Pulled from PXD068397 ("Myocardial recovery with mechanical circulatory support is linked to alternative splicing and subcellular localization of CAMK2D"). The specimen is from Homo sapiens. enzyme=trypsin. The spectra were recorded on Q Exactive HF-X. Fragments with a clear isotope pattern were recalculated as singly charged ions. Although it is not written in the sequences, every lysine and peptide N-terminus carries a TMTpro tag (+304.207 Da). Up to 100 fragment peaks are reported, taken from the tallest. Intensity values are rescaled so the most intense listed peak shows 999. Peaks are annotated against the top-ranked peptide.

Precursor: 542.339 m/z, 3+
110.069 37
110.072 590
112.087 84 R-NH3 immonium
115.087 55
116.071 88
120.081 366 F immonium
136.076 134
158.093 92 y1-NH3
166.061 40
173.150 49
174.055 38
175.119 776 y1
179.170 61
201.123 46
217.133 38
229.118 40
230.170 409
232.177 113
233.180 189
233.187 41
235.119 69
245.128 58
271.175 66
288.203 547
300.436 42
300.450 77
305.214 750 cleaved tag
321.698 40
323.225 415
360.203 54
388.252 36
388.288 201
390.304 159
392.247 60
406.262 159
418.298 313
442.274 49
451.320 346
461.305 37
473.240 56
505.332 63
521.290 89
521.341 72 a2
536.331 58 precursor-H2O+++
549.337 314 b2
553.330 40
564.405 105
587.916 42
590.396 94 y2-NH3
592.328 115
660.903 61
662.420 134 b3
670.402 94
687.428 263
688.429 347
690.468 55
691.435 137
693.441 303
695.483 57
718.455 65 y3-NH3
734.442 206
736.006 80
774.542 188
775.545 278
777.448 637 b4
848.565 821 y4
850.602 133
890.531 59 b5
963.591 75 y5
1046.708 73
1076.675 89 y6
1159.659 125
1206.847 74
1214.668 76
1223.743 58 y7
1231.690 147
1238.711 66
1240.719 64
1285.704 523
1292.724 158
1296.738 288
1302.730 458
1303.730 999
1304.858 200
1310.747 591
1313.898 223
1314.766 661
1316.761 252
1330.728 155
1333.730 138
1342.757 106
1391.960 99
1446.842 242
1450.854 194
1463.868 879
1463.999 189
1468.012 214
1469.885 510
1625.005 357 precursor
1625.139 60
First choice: PFLDIQKR
Est. probability: 99%
Modifications: only the fixed ones; Molecular formula: C63[13C]14H127N15[15N]4O18; Explained intensity: 24%; Backbone bonds with an ion: 6 of 7; Protein's organism: Homo sapiens; Precursor neutral mass: 1623.995 Da